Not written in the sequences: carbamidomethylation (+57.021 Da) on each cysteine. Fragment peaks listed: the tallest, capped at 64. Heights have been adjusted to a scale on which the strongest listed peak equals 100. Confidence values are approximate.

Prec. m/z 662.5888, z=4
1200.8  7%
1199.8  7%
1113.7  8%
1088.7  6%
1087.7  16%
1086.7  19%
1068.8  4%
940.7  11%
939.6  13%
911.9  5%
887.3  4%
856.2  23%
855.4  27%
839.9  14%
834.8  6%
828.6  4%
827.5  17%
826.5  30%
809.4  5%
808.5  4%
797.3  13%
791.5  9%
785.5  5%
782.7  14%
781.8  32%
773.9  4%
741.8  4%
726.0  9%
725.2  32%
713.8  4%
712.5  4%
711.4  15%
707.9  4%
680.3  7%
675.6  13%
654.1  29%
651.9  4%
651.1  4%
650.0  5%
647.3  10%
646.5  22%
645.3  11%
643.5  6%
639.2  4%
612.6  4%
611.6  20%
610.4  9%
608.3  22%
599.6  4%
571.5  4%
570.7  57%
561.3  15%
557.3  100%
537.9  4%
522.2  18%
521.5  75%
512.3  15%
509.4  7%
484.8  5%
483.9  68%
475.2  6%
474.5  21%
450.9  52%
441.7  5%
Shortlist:
1) MKQGIHPEYHQVIFLDTTTNFK (high)
Mods: none
Elemental formula: C121H183N31O34S
Matched intensity: 58%
Bond coverage: 11 of 21
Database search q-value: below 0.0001
From protein: Large ribosomal subunit protein bL31B (rpmE2, A6QIW4)
Protein positions: 1-22
Species: Staphylococcus aureus
Observed mass: 2646.326 Da
Residues the ladder does not order: K2-Y9, T19-K22
Ion assignments:
1200.8  7% = unassigned
1199.8  7% = y10
1113.7  8% = unassigned
1088.7  6% = unassigned
1087.7  16% = y9 M+1
1086.7  19% = y9
1068.8  4% = unassigned
940.7  11% = unassigned
939.6  13% = y8
911.9  5% = unassigned
887.3  4% = unassigned
856.2  23% = unassigned
855.4  27% = b14++ or y14-H2O++
839.9  14% = y21+++
834.8  6% = unassigned
828.6  4% = unassigned
827.5  17% = y7 M+1
826.5  30% = y7
809.4  5% = y7-NH3
808.5  4% = y7-H2O
797.3  13% = unassigned
791.5  9% = unassigned
785.5  5% = unassigned
782.7  14% = unassigned
781.8  32% = b13++
773.9  4% = unassigned
741.8  4% = unassigned
726.0  9% = unassigned
725.2  32% = b12++
713.8  4% = unassigned
712.5  4% = y6 M+1
711.4  15% = y6
707.9  4% = unassigned
680.3  7% = unassigned
675.6  13% = b11++
654.1  29% = unassigned
651.9  4% = unassigned
651.1  4% = unassigned
650.0  5% = y11++
647.3  10% = unassigned
646.5  22% = unassigned
645.3  11% = unassigned
643.5  6% = unassigned
639.2  4% = unassigned
612.6  4% = unassigned
611.6  20% = b10++
610.4  9% = y5
608.3  22% = b15+++
599.6  4% = unassigned
571.5  4% = unassigned
570.7  57% = b14+++
561.3  15% = unassigned
557.3  100% = unassigned
537.9  4% = unassigned
522.2  18% = y13+++
521.5  75% = b13+++
512.3  15% = unassigned
509.4  7% = y4
484.8  5% = unassigned
483.9  68% = b12+++
475.2  6% = unassigned
474.5  21% = unassigned
450.9  52% = b11+++
441.7  5% = unassigned

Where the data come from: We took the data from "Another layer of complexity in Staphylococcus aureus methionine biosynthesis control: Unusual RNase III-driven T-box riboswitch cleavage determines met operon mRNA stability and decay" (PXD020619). Sample origin: Staphylococcus aureus subsp. aureus str. Newman. Digestion of the proteins employed trypsin. The spectra were recorded with CID fragmentation. The fragment scans are low resolution (about ±0.5 m/z).